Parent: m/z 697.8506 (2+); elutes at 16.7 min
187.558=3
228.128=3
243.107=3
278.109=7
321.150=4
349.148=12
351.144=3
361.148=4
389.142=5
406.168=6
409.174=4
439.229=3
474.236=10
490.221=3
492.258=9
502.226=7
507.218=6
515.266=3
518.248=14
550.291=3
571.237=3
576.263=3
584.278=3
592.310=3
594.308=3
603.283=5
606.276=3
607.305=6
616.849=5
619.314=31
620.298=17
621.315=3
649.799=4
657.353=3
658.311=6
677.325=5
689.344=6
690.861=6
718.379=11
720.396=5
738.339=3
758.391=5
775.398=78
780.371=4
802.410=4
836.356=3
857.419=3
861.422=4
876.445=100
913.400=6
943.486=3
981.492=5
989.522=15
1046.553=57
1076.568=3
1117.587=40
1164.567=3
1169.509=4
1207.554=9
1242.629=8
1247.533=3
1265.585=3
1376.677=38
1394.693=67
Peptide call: YNAGLTGVTTGQGR
Match confidence: near certain, 99%
Mods: none; Formula: C58H95N19O21; Calculated mass: 1393.6950 Da; Mass error: -6.0 ppm; Share of listed intensity explained: 67%; Backbone bonds with an ion: 7 of 13; From protein: Galactose oxidase (PDIGIT_LOCUS13234, A0A9W4UPS5); Residues: 393-406; Measured neutral mass: 1393.687 Da
Marked peaks: 619.314: y6 | 718.379: y7 +V | 775.398: y8 +G | 876.445: y9 +T | 989.522: y10 +L | 1046.553: y11 +G | 1117.587: y12 +A | 278.109: b2 +YN | 349.148: b3 +A | 406.168: b4 +G | 620.298: b6 +LT | 677.325: b7 +G | 515.266: y11-NH3++ | 550.291: y12-H2O++ | 389.142: b4-NH3 | 502.226: b5-NH3 | 321.150: a3 | 1394.693: precursor | 243.107: int. NAG

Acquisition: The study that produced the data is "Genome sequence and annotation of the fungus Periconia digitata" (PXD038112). Source organism: Periconia digitata. Recorded for this sample: strain: Y3 (CNCM I-4278); material: mycelium. The peptides come from proteins digested with trypsin. Run on timsTOF Pro.